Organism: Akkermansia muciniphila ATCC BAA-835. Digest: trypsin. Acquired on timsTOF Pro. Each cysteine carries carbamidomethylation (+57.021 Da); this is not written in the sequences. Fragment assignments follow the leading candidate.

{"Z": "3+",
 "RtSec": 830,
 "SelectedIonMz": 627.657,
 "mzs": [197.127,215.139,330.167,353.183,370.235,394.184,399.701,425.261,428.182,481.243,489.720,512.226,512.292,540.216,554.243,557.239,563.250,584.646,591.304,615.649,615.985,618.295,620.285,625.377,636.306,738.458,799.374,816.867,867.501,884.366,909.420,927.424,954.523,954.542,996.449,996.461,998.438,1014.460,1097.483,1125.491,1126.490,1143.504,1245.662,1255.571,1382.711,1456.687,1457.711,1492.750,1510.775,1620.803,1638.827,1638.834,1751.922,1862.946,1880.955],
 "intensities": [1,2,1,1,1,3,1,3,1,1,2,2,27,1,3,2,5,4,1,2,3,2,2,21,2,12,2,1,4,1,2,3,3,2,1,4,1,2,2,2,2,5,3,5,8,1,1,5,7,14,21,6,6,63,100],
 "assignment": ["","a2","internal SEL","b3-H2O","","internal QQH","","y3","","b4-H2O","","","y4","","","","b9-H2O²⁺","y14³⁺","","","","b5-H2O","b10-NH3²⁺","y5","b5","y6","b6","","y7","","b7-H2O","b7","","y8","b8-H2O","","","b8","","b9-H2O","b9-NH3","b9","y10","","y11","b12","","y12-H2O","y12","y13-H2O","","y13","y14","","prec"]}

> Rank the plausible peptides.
{"EIQQHYQSELISHIR": 0.99}